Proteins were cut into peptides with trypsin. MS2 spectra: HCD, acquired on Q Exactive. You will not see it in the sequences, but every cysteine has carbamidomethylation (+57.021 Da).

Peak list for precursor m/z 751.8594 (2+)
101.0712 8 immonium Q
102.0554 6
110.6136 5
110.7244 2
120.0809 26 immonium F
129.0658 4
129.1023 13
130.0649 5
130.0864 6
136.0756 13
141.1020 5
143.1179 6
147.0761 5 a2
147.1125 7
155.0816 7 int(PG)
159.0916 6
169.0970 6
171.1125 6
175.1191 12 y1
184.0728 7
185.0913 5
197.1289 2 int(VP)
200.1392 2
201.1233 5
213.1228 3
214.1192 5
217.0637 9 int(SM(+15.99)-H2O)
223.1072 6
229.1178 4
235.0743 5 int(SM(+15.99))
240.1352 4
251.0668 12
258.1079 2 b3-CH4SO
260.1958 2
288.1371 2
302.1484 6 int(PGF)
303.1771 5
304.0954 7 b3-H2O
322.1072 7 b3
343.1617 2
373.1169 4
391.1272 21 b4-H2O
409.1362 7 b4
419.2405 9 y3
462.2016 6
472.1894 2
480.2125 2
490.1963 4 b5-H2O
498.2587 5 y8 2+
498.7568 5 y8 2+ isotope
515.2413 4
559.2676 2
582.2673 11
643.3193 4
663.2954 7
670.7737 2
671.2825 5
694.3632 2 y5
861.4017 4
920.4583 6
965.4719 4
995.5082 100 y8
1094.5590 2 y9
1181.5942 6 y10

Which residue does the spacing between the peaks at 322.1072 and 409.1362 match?
Between the peaks lies a gap of 87.0290, matching serine (S), for which the residue mass is 87.0320.

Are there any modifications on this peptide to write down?
Yes. Modification list: oxidation on M3.

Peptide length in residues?
It contains 13 residues.

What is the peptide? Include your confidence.
* SSM(+15.99)SVPGFFQPFR - very strong, 98%

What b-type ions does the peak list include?
b3 and b4.

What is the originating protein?
Patatin (D9Q98_003964, A0A9D4TR06), residues 319 to 331.

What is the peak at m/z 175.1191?
The peak at m/z 175.1191 is the ion y1, which here means the last residue (R), charge 1+.